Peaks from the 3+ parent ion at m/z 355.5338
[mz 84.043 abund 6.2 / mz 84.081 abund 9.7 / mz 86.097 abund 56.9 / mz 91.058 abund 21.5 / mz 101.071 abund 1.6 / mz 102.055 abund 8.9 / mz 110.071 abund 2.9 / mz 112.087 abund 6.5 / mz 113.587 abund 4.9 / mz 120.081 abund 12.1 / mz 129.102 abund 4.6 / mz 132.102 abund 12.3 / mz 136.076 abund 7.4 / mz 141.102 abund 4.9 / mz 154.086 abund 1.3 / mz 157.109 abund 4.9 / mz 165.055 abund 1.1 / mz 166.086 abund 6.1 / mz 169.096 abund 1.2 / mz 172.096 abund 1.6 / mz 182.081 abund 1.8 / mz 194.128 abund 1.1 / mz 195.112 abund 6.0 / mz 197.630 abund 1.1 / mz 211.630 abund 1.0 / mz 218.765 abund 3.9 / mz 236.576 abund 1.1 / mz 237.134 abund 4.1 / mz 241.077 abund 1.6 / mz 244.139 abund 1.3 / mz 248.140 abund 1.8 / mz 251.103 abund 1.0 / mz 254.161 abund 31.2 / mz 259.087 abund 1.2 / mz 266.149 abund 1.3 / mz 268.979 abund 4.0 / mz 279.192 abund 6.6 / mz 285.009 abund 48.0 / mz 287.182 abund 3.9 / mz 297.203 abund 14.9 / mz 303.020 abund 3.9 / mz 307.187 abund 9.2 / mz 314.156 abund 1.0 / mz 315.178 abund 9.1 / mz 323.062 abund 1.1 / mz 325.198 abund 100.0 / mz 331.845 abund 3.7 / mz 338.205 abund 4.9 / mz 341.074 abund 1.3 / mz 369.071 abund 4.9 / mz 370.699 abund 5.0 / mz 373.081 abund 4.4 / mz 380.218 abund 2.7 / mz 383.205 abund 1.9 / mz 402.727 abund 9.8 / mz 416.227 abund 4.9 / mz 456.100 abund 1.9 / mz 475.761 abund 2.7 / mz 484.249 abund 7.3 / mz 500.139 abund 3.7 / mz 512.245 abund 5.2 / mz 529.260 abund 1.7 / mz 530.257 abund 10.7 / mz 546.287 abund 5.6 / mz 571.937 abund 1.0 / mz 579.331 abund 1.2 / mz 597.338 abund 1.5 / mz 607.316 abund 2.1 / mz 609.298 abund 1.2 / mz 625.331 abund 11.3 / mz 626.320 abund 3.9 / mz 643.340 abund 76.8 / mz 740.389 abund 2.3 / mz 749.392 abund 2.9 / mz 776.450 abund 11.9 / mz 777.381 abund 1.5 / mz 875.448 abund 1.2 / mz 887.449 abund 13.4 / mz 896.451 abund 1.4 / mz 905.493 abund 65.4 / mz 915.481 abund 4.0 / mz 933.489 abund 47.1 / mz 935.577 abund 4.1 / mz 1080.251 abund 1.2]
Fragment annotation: 84.043 (Imm-E-H2O), 86.097 (Imm-L/I), 102.055 (Imm-E), 112.087 (Imm-R-NH3), 132.102 (y_1), 141.102 (internal PA-CO), 169.096 (internal PA), 195.112 (internal PP), 211.630 (b_4++), 237.134 (b_2-NH3), 254.161 (b_2), 266.149 (internal PAP), 297.203 (a_3), 307.187 (b_3-H2O), 325.198 (b_3), 338.205 (b_6++), 370.699 (y_6++), 383.205 (internal PRE), 402.727 (b_7++), 512.245 (internal PREE), 529.260 (y_4-NH3), 546.287 (y_4), 609.298 (internal PPREE), 625.331 (y_5-H2O), 626.320 (y_5-NH3), 643.340 (y_5), 740.389 (y_6), 905.493 (a_8), 915.481 (b_8-H2O), 933.489 (b_8)
Candidates, best first:
1. RPAPPREEI (confidence 0.99)
Modifications: none | Elemental formula: C46H77N15O14 | Calculated mass: 1063.5774 Da | Precursor error: +2.0 ppm | Cleavages seen: 7 of 8 | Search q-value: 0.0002 | Observed mass: 1063.580 Da

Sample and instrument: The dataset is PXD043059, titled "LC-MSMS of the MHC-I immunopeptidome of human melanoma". Organism: Homo sapiens. Sample conditions: extract: MHC class I immunoprecipitated peptides. Peptides analyzed as is, no protease digest. Measured on orbitrap.